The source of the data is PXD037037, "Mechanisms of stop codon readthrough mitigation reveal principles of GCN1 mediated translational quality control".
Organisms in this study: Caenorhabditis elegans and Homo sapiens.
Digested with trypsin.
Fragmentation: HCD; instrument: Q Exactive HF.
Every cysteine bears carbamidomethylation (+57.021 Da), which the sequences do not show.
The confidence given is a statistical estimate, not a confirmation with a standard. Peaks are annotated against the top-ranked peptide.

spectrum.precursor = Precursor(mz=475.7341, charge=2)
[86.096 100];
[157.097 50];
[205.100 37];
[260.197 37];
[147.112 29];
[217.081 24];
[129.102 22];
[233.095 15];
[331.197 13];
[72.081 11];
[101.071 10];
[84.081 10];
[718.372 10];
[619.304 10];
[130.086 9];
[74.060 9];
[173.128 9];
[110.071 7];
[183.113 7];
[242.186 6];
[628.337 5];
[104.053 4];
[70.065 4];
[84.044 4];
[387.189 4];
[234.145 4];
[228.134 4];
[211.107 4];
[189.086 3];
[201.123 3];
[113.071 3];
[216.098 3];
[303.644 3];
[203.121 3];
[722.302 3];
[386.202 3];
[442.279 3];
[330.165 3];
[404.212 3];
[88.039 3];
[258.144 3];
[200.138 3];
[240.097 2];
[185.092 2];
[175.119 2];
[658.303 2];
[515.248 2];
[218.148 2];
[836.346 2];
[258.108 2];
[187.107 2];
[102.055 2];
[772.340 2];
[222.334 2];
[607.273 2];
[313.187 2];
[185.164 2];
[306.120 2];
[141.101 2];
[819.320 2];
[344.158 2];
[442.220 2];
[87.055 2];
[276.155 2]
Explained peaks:
205.100  a2
147.112  y1
129.102  y1-H2O
233.095  b2
72.081  imm. V
101.071  imm. Q
84.081  imm. K-NH3
718.372  y6
619.304  y5
130.086  y1-NH3
74.060  a1
104.053  imm. M
84.044  imm. E-H2O
387.189  y3-NH3
386.202  y3-H2O
404.212  y3
258.144  y2-H2O
515.248  y4-NH3
102.055  imm. E
344.158  internal-SQQ
276.155  y2
Call: TMVSQQEK (99%)
Modifications: none
Formula: C38H67N11O15S
Precursor error: -0.2 ppm
Matched intensity: 37%
Neutral mass: 949.454 Da
Residues whose order the peaks leave open: T1-M2, S4-Q5